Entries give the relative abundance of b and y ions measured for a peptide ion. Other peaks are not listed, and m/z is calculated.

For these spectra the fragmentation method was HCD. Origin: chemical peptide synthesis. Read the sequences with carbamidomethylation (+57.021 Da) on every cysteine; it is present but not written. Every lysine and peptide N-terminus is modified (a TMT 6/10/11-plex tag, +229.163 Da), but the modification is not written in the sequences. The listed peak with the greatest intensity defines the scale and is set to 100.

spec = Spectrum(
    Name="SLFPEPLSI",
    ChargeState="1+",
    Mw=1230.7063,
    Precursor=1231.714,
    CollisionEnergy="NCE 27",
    masses=[1100.619, 1013.587, 915.519, 900.503, 803.450, 802.435, 674.407, 655.366, 577.355, 430.286, 429.271, 317.202],
    heights=[13, 20, 2, 3, 70, 13, 3, 24, 100, 22, 19, 6],
    ann=["b8", "b7", "y8", "b6", "b5", "y7", "b4", "y6", "b3", "b2", "y4", "b1"]
)

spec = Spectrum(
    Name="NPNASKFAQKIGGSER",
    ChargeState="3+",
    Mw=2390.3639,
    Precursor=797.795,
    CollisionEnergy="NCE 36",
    masses=[1321.743, 1174.674, 1109.133, 1103.637, 1024.586, 976.060, 975.578, 919.038, 887.533, 883.520, 840.004, 713.378, 708.904, 661.375, 644.874, 626.346, 618.321, 609.356, 587.841, 555.309, 552.322, 535.822, 505.237, 441.266, 344.213, 175.119],
    heights=[5, 6, 34, 7, 100, 6, 5, 7, 10, 11, 7, 4, 8, 4, 9, 6, 15, 6, 7, 8, 3, 6, 21, 5, 97, 53],
    ann=["y10", "y9", "b15 2+", "y8", "y15 2+", "y14 2+", "y7", "y13 2+", "b10 2+", "y12 2+", "y11 2+", "b5", "b9 2+", "y10 2+", "b8 2+", "b4", "y6", "b7 2+", "y9 2+", "b3", "y8 2+", "b6 2+", "y5", "b2", "b1", "y1"]
)

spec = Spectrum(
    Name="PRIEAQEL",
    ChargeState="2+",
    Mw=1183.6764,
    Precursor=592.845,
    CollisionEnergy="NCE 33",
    masses=[796.488, 596.408, 527.298, 462.777, 398.748, 363.229, 261.145, 132.102],
    heights=[4, 4, 100, 30, 14, 18, 5, 8],
    ann=["b5", "b3", "b7 2+", "b6 2+", "b5 2+", "b4 2+", "y2", "y1"]
)

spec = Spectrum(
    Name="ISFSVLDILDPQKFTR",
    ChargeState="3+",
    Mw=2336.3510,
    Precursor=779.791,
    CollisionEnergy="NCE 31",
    masses=[1332.761, 1233.715, 1217.734, 1120.631, 1104.650, 1082.127, 1005.604, 998.059, 991.566, 876.539, 763.455, 731.417, 673.903, 664.387, 577.355, 560.819, 503.306, 430.286, 343.254, 175.119],
    heights=[28, 2, 2, 2, 3, 1, 7, 4, 16, 2, 5, 1, 12, 3, 1, 1, 100, 2, 4, 2],
    ann=["b10", "y8", "b9", "y7", "b8", "b15 2+", "y6", "y15 2+", "b7", "b6", "b5", "y10 2+", "y9 2+", "b4", "b3", "y7 2+", "y6 2+", "b2", "b1", "y1"]
)